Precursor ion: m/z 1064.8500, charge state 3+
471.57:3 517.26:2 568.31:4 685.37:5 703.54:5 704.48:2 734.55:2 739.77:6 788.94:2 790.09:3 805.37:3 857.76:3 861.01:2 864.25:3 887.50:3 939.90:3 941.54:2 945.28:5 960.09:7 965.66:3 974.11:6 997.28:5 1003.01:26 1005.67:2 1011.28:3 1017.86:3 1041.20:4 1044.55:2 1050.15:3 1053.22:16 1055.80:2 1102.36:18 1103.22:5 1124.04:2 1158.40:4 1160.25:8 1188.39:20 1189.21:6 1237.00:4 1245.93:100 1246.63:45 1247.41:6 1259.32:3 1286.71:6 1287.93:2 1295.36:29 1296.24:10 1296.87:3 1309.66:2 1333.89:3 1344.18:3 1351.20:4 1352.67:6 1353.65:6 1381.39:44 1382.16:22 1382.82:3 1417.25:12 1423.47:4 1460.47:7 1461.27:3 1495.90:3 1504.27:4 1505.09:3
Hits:
* SVSSAGDVNGDGLDDLIVGAYQANLAN(deam)KGDAGK (35%)
* SVSSAGDVNGDGLDDLIVGAYQAN(deam)LANKGDAGK (35%)
* SVSSAGDVNGDGLDDLIVGAYQ(deam)ANLANKGDAGK (10%)
Same sequence; the site is what is uncertain.
Interpreted peaks (best match):
y19++	960.09
y22++	1102.36
y24++	1188.39
y25++	1245.93
y26++	1295.36
y27++	1352.67
y28++	1381.39
y31+++	1003.01
b27++	1309.66
b8-H2O	685.37
a14	1246.63

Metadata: Species in the dataset: Bathymodiolus thermophilus and Bathymodiolus azoricus. Experimental condition: material: gill tissue. The protein sample was treated with trypsin for digestion. Expect fragment mass errors of up to 0.5 m/z.